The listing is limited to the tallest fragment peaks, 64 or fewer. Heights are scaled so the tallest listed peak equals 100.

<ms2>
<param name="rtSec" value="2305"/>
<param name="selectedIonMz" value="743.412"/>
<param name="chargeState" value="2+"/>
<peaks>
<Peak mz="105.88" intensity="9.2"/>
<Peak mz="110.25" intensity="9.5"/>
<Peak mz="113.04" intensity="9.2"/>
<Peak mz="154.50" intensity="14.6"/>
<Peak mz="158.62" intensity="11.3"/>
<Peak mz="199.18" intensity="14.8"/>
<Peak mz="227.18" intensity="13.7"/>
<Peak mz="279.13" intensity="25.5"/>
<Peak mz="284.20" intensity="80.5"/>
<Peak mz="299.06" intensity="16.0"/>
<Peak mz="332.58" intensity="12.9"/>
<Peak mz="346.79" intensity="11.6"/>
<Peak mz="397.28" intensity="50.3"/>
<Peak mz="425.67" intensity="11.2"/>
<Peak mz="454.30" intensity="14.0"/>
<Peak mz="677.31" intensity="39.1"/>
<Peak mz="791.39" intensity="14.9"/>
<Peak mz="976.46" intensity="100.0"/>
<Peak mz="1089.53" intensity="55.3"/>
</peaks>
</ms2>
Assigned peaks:
internal II-CO: 199.18
internal II: 227.18
b3: 284.20
b4: 397.28
y7: 677.31
y10: 976.46
y11: 1089.53
Call: GIILIGEIGGSAEEK, very likely
Elemental formula: C65H112N16O23
Cleavages seen: 4 of 14
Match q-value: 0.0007
Protein: Succinate--CoA ligase [ADP/GDP-forming] subunit alpha, mitochondrial (SCSALPHA1, A0ABQ8SCU2)
Position in protein: 76-90
Taxon: Periplaneta americana
Order not fixed by the main ion series: G1-I3, G6-I8, G9-K15

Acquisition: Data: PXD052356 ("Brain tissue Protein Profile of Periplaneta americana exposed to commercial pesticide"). Organism(s): Periplaneta americana. Proteome of brain tissue from American cockroaches killed by exposure to a commercial pesticide (Laxman Rekha) was profiled to identify proteins expressed under pesticide stress. A single pooled brain lysate from treated insects was analysed. Recorded for this sample: material: brain tissue; treatment: commercial pesticide (Laxman Rekha). Digestion: trypsin. Tandem mass spectra were obtained on Q Exactive by means of HCD fragmentation.